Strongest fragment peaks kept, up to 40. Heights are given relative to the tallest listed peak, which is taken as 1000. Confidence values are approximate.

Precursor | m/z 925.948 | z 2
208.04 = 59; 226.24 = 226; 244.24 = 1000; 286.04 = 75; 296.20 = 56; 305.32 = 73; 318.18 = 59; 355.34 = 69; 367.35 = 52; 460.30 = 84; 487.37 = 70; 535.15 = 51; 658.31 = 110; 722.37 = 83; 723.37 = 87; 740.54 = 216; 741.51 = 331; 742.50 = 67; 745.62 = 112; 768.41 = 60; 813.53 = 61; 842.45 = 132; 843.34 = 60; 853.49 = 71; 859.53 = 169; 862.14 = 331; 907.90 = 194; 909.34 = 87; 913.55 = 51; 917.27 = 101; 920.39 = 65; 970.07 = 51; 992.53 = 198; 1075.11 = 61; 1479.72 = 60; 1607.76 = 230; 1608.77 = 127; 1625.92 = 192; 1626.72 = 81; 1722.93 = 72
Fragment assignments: [(244.24, "y2"), (460.30, "y4"), (658.31, "y6"), (842.45, "y8"), (913.55, "y9"), (1625.92, "y16"), (813.53, "y16 2+"), (1722.93, "y17"), (862.14, "y17 2+"), (226.24, "b2"), (723.37, "b7"), (1607.76, "b16"), (355.34, "y3-H2O"), (305.32, "b3-H2O"), (920.39, "b9-H2O"), (992.53, "b10-NH3"), (917.27, "parent-H2O 2+"), (843.34, "y8 isotope")]
Call: KPPTANNSQAPSTN[Ammonia-loss]SEPK
Certainty: 55%
Not ruled out: KPPTANNSQ[Ammonia-loss]APSTNSEPK (10%)
Localization is not certain.
Precursor neutral mass: 1849.881 Da

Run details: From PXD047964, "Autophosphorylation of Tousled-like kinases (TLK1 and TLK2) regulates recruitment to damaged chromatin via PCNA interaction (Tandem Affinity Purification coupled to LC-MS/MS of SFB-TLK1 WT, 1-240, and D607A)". This sample is of Homo sapiens origin. Conditions of this sample: strain: HEK293T; material: cells; treatment: tandem affinity purification with SFB-TLK1 bait; extract: streptavidin and S-protein affinity purified complexes. Cleaved with trypsin. Acquisition was done on Orbitrap Fusion Lumos. The fragment scans are low resolution (about ±0.5 m/z).